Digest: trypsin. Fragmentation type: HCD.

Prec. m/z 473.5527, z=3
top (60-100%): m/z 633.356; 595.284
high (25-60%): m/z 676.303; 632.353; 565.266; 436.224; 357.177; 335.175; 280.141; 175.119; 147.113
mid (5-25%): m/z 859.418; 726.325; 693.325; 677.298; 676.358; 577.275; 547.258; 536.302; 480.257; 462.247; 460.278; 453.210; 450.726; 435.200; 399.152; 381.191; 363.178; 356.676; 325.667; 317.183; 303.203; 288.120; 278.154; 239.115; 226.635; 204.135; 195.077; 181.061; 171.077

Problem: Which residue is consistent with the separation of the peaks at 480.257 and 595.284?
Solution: Delta = 115.027; match: aspartate (D) (residue mass 115.027).

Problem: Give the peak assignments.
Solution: 147.11: y1+ +K | 278.15: y2+ +M | 335.18: y3+ +G | 436.22: y4+ +T | 565.27: y5+ +E | 693.33: y6+ +Q | 280.14: b3+ +AAH | 381.19: b4+ +T | 480.26: b5+ +V | 595.28: b6+ +D | 726.33: b7+ +M | 547.26: y5-H2O+ | 676.30: y6-NH3+ | 363.18: b4-H2O+ | 462.25: b5-H2O+ | 577.28: b6-H2O+ | 239.12: int HT | 288.12: int ETG | 453.21: int HTVD

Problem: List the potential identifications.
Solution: AAHTVDMQETGMK (0.99)